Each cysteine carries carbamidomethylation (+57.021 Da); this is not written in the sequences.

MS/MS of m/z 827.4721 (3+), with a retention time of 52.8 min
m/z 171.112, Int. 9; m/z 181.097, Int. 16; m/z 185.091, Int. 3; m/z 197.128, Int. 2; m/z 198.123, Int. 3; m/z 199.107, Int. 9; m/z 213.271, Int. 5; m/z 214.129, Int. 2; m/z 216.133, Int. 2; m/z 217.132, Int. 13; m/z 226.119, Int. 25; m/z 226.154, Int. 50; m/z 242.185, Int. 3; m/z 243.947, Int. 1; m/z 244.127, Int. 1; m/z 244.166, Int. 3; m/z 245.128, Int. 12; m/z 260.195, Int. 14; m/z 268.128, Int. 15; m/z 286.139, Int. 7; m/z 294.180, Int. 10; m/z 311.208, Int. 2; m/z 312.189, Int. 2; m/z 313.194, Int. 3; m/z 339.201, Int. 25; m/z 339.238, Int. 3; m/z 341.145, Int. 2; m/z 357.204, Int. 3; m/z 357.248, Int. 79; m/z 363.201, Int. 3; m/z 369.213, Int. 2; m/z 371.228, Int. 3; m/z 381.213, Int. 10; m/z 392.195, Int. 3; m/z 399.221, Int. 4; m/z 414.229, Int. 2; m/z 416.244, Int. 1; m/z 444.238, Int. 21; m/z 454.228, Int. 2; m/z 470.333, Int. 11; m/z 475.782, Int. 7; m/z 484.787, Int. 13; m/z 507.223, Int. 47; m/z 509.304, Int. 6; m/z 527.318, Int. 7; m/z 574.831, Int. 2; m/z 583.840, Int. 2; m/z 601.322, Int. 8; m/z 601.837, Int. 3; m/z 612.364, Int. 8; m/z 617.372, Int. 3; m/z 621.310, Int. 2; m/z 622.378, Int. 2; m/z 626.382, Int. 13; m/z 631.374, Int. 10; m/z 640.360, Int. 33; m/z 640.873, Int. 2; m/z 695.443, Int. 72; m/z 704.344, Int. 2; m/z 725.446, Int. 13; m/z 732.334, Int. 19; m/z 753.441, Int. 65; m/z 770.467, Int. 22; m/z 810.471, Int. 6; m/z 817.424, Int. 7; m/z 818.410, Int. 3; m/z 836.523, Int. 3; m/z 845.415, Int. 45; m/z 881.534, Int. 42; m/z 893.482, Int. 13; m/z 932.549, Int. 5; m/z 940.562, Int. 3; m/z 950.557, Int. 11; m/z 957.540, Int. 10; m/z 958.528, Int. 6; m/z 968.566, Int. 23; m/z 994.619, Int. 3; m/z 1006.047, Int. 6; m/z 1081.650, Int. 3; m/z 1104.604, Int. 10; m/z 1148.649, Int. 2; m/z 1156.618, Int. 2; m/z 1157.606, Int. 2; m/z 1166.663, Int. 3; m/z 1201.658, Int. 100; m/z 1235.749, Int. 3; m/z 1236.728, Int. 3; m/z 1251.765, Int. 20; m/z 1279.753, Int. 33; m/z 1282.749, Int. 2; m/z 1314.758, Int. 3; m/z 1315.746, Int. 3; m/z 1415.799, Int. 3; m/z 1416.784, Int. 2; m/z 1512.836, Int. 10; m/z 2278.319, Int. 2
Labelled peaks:
- y_2, 260.195
- y_3, 357.248
- y_4, 470.333
- y_6, 695.443
- y_7, 810.471
- y_8, 957.540
- y_9, 1104.604
- y_10, 1201.658
- y_10^2+, 601.322
- y_11, 1314.758
- y_12, 1415.799
- y_13, 1512.836
- b_2, 214.129
- b_3, 313.194
- b_4, 444.238
- b_6, 640.360
- b_7, 753.441
- b_8, 881.534
- b_9, 968.566
- b_9^2+, 484.787
- b_11, 1166.663
- b_11^2+, 583.840
- b_12, 1279.753
- b_16^2+, 893.482
- b_18^2+, 1006.047
- y_2-H2O, 242.185
- y_3-H2O, 339.238
- b_9-H2O, 950.557
- b_9-H2O^2+, 475.782
- b_11-H2O, 1148.649
- b_11-H2O^2+, 574.831
- b_12-H2O^2+, 631.374
- a_4, 416.244
- a_6, 612.364
- a_7, 725.446
- internal PT-CO, 171.112
- internal PT-H2O, 181.097
- internal SP, 185.091
- internal PV, 197.128
- internal PQ-CO, 198.123
- internal PT, 199.107
- internal KS, 216.133
- internal PF-CO, 217.132
- internal PQ, 226.119
- internal PK, 226.154
- internal PF, 245.128
- internal SPT-H2O, 268.128
- internal SPT, 286.139
- internal PTI-H2O, 294.180
- internal PTI, 312.189
- internal PQI, 339.201
- internal DPQ, 341.145
- internal PFF, 392.195
- internal SPTI, 399.221
- internal DPQI, 454.228
- internal PFFD, 507.223
- internal PFFDPQ, 732.334
Top candidate: GRVMPVLKSPTIPFFDPQIPKL - 99%
Modified residues: none | Formula: C118H190N28O28S | Calculated mass: 2479.4025 Da | Matched intensity: 81% | Observed mass: 2479.394 Da | Order taken from the database: G1-R2, P5-V6, P17-Q18, K21-L22

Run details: Biological source: Homo sapiens. The sample: material: breast milk. Fragment ions were generated by HCD.